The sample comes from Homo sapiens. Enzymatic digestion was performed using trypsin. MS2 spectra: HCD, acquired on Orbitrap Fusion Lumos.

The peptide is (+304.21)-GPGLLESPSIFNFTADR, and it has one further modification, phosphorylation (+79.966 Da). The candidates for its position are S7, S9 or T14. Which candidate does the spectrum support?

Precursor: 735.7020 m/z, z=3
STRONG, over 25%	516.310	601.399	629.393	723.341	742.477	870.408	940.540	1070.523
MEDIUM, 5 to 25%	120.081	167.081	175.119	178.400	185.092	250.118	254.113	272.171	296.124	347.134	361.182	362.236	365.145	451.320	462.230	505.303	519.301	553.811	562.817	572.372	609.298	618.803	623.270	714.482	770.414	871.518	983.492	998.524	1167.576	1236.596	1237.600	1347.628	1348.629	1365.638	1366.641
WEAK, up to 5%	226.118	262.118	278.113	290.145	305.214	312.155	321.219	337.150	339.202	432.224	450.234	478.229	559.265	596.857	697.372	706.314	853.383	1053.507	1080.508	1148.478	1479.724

S7 bears the modification, and the peptide is (+304.21)-GPGLLES(+79.97)PSIFNFTADR. Placement on S7 fits y9 at 1070.523 and y10 at 1167.576; placement on S9 does not. S7 accounts for y6 at 723.341, y7 at 870.408 and y9 at 1070.523, which T14 cannot do.

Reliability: secure
Peak labels:
m/z 120.081: immonium F
m/z 167.081: int. PS-H2O
m/z 175.119: y1
m/z 185.092: int. PS
m/z 262.118: int. FN
m/z 290.145: y2
m/z 305.214: intact tag
m/z 361.182: y3
m/z 362.236: b1
m/z 462.230: y4
m/z 516.310: b3
m/z 601.399: a4
m/z 609.298: y5
m/z 618.803: y11-H3PO4++
m/z 629.393: b4
m/z 706.314: y6-NH3
m/z 714.482: a5
m/z 723.341: y6
m/z 742.477: b5
m/z 853.383: y7-NH3
m/z 870.408: y7
m/z 871.518: b6
m/z 940.540: b7-H3PO4
m/z 983.492: y8
m/z 1053.507: y9-NH3
m/z 1070.523: y9
m/z 1167.576: y10
m/z 1236.596: y11-H3PO4
m/z 1237.600: y11-H3PO4 M+1
m/z 1365.638: y12-H3PO4
m/z 1366.641: y12-H3PO4 M+1